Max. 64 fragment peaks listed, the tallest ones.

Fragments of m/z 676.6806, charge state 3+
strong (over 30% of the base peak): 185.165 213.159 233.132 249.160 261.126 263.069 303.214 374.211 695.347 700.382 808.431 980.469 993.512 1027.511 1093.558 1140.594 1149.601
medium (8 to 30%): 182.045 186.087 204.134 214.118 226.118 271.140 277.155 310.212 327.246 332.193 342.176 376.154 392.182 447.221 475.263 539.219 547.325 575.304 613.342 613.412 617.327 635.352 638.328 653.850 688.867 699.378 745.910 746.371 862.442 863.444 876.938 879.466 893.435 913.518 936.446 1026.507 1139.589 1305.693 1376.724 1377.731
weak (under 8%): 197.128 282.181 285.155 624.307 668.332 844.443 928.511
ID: YLDM[Oxidation]IAGVGVNAIGYGDKR
Certainty: 0.99
Could also be: none found
PTMs: oxidation on M4
Chemical formula: C89H142N24O28S
Monoisotopic mass: 2027.0146 Da
Bond coverage: 14 of 18
Protein: Acetylornithine aminotransferase (argD, P59316)
Position in protein: 42-60
Protein's organism: Chlorobaculum tepidum
Measured neutral mass: 2027.020 Da
Order not fixed by the main ion series: Y1-L2, G7-V8, G16-D17, K18-R19
What each peak is:
303.214,y2
475.263,y4
638.328,y5
695.347,y6
808.431,y7
879.466,y8
993.512,y9
1149.601,y11
575.304,y11^2
1305.693,y13
1376.724,y14
688.867,y14^2
277.155,b2
392.182,b3
539.219,b4
936.446,b9
862.442,y8-NH3
249.160,a2
214.118,int. GVG
271.140,int. GVN
285.155,int. VNA
342.176,int. GVNA
376.154,int. LDM[Oxidation]
1377.731,y14+i

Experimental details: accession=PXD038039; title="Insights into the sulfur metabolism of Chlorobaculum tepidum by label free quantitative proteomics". Material from Chlorobaculum tepidum TLS was analysed. Conditions of this sample: material: whole cell lysate; time: 20 hours post incubation. Cleavage enzyme: trypsin. Dissociation method: HCD.